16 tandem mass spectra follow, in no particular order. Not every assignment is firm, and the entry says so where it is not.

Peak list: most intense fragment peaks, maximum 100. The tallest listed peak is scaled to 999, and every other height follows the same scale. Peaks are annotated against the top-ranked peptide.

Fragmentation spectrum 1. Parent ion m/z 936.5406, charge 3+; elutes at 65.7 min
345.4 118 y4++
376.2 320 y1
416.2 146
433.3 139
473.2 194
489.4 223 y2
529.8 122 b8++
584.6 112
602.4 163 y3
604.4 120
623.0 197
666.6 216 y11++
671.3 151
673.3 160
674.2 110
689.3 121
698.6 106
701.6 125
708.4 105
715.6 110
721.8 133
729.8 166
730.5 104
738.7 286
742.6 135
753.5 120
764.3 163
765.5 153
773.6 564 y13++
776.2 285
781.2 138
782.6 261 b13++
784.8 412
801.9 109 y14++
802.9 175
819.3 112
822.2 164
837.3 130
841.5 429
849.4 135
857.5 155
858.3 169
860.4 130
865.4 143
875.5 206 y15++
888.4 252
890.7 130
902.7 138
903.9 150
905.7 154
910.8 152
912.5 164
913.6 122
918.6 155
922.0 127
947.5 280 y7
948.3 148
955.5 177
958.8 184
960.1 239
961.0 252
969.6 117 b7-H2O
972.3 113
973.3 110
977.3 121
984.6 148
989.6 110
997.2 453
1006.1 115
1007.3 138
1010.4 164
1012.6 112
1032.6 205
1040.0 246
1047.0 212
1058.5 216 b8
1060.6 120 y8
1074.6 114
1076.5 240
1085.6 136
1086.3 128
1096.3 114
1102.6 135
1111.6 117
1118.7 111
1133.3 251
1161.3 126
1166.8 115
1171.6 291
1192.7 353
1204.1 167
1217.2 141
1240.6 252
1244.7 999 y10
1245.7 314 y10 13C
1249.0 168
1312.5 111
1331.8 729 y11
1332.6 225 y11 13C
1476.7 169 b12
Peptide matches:
  K(tmt)PAFNLSAFGTLSPSLGNSSILK(tmt) 95%
Protein: Nuclear pore complex protein Nup153 (NUP153, P49790) | Protein positions: 228-250 | Protein's organism: Homo sapiens | Stretches of unproven order: K1-A8, T11-L12, P14-S15, G17-S19

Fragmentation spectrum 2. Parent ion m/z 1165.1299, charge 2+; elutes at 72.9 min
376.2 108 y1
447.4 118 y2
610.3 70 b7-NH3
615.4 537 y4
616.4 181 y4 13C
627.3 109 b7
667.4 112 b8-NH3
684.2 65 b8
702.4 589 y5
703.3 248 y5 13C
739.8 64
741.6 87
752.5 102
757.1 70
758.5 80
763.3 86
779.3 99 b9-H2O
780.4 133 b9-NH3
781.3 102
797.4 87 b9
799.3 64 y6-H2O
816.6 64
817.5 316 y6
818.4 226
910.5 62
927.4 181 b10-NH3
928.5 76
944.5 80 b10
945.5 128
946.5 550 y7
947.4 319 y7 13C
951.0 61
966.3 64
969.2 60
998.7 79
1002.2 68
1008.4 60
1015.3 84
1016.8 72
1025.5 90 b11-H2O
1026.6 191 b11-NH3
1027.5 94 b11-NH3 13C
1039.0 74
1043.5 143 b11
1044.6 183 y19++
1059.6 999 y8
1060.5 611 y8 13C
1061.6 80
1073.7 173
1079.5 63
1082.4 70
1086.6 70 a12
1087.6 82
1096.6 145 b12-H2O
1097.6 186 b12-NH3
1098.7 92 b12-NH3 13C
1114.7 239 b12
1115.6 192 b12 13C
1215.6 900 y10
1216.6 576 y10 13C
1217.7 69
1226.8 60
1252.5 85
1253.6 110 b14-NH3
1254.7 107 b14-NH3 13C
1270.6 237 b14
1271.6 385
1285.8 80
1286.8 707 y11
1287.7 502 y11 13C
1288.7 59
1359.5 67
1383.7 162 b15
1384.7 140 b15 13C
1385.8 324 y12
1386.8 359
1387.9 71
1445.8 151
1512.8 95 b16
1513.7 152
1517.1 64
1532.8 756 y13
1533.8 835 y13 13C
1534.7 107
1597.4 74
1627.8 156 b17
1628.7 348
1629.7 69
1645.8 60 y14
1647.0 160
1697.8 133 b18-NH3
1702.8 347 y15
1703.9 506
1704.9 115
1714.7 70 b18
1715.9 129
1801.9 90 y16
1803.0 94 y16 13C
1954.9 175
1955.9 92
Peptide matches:
  LAGGNDVGIFVAGVLEDSPAAK(tmt) 99%
Protein: Tight junction protein 1 (TJP1, Q07157) | Protein positions: 437-458 | Protein's organism: Homo sapiens | Stretches of unproven order: L1-G3, G4-D6, G13-V14, P19-A20

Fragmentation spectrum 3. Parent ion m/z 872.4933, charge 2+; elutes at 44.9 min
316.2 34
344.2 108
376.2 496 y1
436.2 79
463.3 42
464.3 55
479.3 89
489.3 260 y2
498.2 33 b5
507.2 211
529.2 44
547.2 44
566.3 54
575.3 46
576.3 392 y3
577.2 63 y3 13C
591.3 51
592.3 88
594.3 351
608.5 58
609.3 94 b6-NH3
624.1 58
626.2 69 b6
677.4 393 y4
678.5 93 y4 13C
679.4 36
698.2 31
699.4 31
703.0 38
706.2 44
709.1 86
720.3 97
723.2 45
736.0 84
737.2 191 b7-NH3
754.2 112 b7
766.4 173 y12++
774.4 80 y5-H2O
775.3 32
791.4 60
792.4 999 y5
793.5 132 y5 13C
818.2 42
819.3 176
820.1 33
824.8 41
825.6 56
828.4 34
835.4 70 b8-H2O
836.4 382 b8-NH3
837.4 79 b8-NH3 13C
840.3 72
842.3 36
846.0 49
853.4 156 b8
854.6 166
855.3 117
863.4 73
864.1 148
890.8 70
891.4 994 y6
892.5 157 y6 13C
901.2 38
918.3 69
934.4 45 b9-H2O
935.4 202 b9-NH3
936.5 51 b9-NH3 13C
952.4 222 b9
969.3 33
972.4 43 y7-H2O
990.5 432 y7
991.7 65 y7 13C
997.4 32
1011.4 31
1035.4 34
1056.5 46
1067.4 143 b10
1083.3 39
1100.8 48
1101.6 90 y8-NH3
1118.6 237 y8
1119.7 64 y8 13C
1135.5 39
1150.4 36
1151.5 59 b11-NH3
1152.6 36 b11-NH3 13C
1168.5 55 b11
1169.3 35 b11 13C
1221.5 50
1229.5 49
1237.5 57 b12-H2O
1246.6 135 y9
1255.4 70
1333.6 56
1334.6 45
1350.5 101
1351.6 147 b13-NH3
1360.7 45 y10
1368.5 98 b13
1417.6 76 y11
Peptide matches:
  VLNGNQQVVDTSLK(tmt) 99%
Protein: FMR1-interacting protein NUFIP2 (NUFIP2, Q7Z417) | Protein positions: 123-136 | Protein's organism: Homo sapiens | Stretches of unproven order: V1-L2

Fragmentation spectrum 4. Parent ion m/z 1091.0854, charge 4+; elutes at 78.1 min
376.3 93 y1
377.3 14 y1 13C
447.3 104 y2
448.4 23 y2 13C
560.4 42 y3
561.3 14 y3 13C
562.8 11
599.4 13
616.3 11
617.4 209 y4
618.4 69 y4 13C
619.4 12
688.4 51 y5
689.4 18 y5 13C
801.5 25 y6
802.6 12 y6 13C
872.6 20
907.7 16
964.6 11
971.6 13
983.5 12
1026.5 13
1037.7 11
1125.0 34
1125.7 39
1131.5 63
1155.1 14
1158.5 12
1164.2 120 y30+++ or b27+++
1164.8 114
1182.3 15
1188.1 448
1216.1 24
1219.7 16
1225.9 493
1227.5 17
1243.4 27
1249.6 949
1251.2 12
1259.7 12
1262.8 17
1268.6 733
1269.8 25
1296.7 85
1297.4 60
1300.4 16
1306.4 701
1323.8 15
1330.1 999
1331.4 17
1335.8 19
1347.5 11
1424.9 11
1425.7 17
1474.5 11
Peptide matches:
  (tmt)-GMK(tmt)PHDIFEANDLFENGNMTQVQTTLVALAGLAK(tmt) 90%
Protein: Calponin-3 (CNN3, Q15417) | Protein positions: 97-130 | Protein's organism: Homo sapiens | Termini: one end was not made by the enzyme | Stretches of unproven order: G1-A28

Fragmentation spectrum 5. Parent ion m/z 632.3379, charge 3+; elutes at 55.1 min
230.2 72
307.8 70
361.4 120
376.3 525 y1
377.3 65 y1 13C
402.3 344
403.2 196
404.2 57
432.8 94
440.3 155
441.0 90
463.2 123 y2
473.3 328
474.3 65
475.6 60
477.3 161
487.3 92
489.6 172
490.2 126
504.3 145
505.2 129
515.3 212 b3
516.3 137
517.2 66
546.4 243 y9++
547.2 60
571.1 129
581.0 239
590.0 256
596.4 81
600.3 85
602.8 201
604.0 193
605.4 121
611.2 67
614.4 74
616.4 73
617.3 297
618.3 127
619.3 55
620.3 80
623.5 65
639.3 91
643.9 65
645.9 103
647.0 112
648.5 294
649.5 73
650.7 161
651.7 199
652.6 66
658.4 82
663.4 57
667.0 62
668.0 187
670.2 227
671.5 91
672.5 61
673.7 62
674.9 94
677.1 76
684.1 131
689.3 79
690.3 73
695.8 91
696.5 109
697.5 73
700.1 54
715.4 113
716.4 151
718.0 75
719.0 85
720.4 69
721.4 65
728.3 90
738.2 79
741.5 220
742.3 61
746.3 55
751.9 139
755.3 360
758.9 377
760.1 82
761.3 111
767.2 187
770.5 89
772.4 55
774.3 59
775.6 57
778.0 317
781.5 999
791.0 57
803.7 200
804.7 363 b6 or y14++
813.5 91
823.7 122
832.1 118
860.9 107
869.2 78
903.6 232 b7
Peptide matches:
  (tmt)-GPMSTTVAGSQEGSK(tmt) 20%
  (tmt)-ASETDALRSSASSLN(deam)R 5%

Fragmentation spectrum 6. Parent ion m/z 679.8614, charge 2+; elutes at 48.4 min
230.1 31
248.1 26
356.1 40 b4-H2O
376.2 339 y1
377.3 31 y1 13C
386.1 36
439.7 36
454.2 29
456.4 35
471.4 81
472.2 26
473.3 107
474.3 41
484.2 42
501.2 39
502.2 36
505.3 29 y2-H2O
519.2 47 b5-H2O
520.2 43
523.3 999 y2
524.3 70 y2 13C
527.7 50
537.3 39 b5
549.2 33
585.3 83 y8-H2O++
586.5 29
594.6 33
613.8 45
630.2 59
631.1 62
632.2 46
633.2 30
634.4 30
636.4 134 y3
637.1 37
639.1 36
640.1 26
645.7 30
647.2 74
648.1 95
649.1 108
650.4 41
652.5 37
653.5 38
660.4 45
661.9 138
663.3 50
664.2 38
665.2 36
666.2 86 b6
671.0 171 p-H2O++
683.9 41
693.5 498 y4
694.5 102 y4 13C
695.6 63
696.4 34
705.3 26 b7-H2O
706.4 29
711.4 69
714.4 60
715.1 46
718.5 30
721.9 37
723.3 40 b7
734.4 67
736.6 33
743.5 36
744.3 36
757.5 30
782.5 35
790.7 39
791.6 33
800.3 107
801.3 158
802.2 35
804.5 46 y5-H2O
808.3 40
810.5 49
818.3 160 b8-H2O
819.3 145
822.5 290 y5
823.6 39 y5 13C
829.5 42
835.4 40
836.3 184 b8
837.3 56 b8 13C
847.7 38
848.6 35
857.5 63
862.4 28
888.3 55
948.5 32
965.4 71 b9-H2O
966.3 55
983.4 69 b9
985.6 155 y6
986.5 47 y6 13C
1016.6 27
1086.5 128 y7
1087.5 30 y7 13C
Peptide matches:
  NGTTYEGIFK(tmt) 99%
Protein: Ataxin-2-like protein (ATXN2L, Q8WWM7) | Protein positions: 141-150 | Protein's organism: Homo sapiens | Stretches of unproven order: N1-T3

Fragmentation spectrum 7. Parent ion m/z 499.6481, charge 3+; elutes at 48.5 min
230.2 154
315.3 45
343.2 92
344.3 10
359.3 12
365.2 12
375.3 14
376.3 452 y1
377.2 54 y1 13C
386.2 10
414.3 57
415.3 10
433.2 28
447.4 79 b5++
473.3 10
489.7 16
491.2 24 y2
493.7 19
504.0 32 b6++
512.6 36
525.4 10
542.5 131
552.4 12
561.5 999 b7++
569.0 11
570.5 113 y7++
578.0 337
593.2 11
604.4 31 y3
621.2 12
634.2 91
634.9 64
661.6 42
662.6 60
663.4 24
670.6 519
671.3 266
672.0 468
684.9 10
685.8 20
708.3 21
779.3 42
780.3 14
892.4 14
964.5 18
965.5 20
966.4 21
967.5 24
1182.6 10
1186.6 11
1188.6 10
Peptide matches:
  K(tmt)HERIIDK(tmt) 50%
  (tmt)-KHERIIDK(tmt) 25%

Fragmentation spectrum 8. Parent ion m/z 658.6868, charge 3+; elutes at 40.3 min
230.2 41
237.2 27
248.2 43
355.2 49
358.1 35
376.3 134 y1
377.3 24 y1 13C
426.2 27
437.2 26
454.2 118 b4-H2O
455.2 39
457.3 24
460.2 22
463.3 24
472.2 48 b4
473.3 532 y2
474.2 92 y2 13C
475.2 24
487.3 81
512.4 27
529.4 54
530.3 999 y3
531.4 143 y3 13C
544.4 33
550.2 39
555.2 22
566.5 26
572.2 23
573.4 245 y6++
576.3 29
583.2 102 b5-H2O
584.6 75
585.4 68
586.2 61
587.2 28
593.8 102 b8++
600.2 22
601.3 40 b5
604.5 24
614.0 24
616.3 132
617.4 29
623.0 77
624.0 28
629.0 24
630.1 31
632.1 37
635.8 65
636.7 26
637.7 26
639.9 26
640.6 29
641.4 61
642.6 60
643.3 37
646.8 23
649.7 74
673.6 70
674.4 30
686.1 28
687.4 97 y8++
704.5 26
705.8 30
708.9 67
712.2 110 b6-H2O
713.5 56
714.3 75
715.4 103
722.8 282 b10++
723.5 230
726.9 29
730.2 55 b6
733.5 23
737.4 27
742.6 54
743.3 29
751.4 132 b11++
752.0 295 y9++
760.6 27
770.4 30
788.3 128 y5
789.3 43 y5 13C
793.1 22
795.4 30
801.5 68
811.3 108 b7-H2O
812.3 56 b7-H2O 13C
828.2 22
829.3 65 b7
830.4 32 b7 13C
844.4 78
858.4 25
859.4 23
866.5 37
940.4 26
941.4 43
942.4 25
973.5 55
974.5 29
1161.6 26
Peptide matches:
  ENEVEEVK(tmt)EEGPK(tmt) 99%
Protein: SERPINE1 mRNA-binding protein 1 (SERBP1, Q8NC51) | Protein positions: 274-286 | Protein's organism: Homo sapiens | Stretches of unproven order: E1-V4

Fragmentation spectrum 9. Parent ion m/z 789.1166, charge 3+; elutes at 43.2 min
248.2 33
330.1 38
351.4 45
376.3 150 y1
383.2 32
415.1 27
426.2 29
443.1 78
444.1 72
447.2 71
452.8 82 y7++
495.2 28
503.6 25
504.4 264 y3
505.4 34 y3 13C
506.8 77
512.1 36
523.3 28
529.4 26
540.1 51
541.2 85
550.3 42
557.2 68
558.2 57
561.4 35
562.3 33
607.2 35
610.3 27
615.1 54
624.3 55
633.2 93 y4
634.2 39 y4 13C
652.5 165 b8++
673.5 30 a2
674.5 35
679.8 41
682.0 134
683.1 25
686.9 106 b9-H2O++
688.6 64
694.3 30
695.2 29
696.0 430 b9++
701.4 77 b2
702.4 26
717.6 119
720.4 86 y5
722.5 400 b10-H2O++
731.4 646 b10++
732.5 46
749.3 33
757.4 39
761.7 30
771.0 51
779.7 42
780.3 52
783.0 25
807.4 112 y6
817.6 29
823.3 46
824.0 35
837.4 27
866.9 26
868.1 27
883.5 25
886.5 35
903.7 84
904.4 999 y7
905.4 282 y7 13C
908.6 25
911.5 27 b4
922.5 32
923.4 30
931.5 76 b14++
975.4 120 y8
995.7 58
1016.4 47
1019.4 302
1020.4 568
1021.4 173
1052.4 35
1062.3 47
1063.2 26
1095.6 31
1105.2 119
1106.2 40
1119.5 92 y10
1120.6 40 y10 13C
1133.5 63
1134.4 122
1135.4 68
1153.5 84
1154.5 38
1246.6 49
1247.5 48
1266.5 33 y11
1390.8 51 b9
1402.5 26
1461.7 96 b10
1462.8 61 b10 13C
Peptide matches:
  (tmt)-NK(tmt)PLTSFGSAPSSEGAK(tmt) 99%
Protein: Protein PRRC2C (PRRC2C, Q9Y520) | Protein positions: 2024-2040 | Protein's organism: Homo sapiens | Termini: one end was not made by the enzyme | Stretches of unproven order: N1-K2, P3-L4, T5-S6, G15-A16

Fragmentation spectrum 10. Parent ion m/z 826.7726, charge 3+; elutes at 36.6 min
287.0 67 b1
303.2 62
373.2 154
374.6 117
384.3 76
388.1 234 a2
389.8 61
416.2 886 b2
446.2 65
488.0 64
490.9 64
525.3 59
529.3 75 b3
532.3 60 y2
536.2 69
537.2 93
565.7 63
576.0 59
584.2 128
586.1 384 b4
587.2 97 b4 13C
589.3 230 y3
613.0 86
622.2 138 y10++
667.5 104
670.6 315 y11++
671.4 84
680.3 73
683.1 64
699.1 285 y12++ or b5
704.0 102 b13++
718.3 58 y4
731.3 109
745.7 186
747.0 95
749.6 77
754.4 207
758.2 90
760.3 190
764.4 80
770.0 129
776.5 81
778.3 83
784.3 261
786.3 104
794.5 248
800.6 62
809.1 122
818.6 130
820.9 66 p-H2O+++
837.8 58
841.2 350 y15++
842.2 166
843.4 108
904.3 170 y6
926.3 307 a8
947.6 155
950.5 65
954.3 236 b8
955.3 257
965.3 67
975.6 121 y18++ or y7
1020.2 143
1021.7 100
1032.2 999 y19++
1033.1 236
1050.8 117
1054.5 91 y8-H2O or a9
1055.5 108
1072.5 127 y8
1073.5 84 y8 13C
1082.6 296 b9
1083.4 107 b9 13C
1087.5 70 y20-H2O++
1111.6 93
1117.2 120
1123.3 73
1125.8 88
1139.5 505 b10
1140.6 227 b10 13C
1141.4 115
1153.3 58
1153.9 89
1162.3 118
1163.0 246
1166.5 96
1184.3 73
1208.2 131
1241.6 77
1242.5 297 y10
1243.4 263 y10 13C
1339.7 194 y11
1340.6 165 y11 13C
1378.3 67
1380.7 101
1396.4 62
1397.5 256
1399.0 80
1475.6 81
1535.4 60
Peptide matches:
  (tmt)-GEP(ox)GP(ox)VGVQGPP(ox)GPAGEEGK(tmt)R 75%

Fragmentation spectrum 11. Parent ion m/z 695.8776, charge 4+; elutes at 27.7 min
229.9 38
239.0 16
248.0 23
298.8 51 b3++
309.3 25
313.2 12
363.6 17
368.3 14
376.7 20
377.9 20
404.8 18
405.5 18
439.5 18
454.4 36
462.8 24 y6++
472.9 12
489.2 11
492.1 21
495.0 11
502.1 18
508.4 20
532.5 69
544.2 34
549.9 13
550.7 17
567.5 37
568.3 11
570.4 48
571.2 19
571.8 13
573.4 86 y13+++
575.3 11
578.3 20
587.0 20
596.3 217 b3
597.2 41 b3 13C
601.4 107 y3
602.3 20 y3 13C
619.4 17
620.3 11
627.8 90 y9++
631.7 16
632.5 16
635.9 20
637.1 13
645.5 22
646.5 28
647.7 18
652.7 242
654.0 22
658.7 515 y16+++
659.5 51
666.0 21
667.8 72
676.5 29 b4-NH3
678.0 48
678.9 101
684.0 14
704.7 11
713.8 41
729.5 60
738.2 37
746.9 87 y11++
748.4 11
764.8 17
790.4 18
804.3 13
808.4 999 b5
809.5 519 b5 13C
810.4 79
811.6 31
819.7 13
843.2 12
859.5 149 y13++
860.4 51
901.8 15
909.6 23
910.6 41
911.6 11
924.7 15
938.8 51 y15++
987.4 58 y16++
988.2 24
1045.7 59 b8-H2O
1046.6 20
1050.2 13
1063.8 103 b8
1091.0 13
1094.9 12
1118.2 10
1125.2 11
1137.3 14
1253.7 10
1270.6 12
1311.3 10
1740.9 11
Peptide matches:
  THK(tmt)PDPGTPQHTSSRPPEPQK(tmt) 99%
Protein: Tight junction protein 2 (TJP2, Q9UDY2) | Protein positions: 1124-1144 | Protein's organism: Homo sapiens | Stretches of unproven order: T1-K3, P4-D5, G7-T8, P9-Q10, H11-T12, S13-R15, P16-E18, P19-K21

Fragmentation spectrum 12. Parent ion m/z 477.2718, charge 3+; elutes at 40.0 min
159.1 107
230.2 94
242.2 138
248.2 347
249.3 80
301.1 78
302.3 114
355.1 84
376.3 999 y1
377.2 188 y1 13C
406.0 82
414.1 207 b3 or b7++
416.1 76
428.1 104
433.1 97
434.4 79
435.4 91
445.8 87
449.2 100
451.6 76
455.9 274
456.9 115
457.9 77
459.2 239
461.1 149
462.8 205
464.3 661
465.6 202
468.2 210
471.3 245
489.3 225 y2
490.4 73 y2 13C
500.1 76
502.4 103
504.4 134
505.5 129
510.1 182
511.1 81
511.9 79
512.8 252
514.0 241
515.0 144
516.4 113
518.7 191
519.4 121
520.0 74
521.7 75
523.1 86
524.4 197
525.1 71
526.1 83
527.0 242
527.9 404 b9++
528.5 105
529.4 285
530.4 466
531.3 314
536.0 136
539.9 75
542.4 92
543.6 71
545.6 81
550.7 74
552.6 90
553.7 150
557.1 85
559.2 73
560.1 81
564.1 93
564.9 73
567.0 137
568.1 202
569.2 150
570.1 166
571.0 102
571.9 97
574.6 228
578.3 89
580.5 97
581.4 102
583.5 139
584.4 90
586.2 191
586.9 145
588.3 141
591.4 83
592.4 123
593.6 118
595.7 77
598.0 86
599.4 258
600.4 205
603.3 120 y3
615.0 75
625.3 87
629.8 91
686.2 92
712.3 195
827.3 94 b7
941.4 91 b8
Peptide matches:
  LHYNEGLNIK(tmt) 95%
Stretches of unproven order: L1-L7

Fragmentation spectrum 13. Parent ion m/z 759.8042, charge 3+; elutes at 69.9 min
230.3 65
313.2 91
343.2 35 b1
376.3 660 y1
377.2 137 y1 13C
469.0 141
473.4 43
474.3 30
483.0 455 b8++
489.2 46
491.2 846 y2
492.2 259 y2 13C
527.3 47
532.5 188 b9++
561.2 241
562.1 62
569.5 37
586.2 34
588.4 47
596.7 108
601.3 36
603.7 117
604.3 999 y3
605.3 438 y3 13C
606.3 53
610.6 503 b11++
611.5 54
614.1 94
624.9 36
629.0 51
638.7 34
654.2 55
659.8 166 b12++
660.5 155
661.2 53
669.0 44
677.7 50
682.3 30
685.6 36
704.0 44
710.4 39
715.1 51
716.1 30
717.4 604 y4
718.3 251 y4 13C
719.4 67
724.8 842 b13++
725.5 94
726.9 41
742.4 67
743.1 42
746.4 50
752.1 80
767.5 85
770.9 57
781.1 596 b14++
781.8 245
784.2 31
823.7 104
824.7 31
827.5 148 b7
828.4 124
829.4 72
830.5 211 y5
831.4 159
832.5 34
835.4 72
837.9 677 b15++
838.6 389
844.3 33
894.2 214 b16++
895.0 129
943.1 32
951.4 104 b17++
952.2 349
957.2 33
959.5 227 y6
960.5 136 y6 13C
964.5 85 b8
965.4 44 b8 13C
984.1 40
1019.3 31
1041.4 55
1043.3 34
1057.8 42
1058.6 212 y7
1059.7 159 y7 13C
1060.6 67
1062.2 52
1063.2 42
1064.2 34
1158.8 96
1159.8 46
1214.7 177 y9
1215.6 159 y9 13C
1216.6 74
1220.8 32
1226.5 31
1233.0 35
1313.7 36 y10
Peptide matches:
  (tmt)-ILAATAGHVGVVEILLDK(tmt) 99%
Protein: Ankyrin repeat and KH domain-containing protein 1 (ANKHD1, Q8IWZ3) | Protein positions: 1093-1110 | Protein's organism: Homo sapiens | Termini: one end was not made by the enzyme | Stretches of unproven order: L2-G7, G10-V11

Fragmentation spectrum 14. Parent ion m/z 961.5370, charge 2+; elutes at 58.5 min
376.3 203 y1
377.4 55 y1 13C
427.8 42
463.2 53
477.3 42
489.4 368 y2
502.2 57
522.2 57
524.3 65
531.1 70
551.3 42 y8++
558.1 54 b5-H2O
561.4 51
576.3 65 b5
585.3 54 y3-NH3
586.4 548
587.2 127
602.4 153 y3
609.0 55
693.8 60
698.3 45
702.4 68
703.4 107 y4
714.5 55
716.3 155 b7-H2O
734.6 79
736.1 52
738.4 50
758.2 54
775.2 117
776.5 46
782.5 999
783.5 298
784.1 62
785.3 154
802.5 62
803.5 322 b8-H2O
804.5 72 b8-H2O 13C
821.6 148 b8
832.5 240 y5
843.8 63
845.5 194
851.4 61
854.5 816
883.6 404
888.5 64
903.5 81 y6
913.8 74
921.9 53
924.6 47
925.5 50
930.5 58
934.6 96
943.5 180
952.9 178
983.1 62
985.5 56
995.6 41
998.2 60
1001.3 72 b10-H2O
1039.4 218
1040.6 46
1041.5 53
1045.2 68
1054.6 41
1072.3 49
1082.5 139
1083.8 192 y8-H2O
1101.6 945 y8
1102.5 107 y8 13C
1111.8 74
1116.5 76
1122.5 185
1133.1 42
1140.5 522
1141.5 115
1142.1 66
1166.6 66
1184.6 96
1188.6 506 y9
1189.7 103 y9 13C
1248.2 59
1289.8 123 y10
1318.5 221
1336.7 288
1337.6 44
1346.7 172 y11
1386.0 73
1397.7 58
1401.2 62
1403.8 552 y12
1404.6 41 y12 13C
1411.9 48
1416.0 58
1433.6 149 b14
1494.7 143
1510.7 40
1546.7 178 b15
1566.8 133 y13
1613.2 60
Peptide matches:
  ELLYGGTSPTAETILK(tmt) 99%
Protein: Double-stranded RNA-binding protein Staufen homolog 1 (STAU1, O95793) | Protein positions: 458-473 | Protein's organism: Homo sapiens | Stretches of unproven order: E1-L3, P9-T10

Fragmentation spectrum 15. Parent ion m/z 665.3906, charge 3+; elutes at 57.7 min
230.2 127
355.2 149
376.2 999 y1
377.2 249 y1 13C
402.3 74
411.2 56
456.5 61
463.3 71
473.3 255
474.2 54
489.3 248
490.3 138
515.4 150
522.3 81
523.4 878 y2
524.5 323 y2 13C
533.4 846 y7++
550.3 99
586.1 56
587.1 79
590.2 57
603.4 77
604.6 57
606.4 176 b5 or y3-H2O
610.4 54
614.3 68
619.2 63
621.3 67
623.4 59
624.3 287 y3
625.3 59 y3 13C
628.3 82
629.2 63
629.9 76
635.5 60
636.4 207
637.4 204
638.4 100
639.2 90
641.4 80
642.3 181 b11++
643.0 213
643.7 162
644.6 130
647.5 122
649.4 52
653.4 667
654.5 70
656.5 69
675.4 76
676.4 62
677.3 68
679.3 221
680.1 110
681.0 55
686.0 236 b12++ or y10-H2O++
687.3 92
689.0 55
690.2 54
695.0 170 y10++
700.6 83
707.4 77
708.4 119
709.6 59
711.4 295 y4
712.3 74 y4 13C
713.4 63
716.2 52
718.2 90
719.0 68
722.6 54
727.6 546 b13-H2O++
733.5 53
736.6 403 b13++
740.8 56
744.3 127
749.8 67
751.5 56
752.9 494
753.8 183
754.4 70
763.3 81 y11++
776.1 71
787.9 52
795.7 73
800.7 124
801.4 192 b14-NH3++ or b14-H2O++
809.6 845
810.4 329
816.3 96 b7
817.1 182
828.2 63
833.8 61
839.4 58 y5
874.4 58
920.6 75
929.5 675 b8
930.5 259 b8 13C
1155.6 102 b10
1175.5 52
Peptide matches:
  LELLHPIIPEQSTFK(tmt) 99%
Protein: Protein SGT1 homolog (SUGT1, Q9Y2Z0) | Protein positions: 222-236 | Protein's organism: Homo sapiens | Stretches of unproven order: L1-L4, P6-I7, P9-E10

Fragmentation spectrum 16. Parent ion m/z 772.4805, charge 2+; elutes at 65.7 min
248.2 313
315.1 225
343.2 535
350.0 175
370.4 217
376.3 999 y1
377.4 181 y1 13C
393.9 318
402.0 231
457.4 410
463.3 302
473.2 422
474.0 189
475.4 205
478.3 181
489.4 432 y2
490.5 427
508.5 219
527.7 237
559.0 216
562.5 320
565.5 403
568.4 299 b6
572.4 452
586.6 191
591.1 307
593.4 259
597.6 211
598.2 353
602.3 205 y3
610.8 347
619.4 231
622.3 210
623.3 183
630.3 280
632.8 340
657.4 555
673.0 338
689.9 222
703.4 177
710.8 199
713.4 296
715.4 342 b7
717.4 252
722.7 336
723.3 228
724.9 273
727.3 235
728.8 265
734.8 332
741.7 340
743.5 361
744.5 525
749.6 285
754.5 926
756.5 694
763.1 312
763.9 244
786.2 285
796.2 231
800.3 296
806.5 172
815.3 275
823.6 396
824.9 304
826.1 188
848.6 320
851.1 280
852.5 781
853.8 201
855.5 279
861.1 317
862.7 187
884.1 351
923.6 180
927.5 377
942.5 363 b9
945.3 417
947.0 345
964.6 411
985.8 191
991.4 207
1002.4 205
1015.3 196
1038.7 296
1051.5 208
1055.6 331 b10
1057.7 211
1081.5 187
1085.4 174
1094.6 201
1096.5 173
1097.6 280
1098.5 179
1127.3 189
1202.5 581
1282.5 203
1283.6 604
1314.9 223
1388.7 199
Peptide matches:
  RTPGGVFLNLLK(tmt) 40%
  (tmt)-LYSVSYLLK(tmt) 25%

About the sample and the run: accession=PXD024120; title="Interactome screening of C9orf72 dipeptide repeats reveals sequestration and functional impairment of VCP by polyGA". Derived from Homo sapiens. The study maps the proximity interactomes of the five C9orf72 dipeptide repeat proteins (polyGA, polyGR, polyPR, polyPA, polyGP; 125 repeats) fused to BioID2 and overexpressed in HEK293T cells, compared with BioID2 alone. Biotinylated proteins were pulled down with streptavidin and quantified in triplicate by TMT multiplexing, and the polyGA–VCP interaction was followed up. Conditions of this sample: strain: HEK293T; material: cells; extract: streptavidin pull-down of biotinylated proteins; mixed conditions: BioID2 alone, BioID2-polyGP, -polyGA, -polyPA, -polyGR, -polyPR, pools. The proteins had been digested by trypsin. MS/MS on Orbitrap Fusion Lumos, fragmentation by CID. Fragment m/z values are accurate only to about 0.5.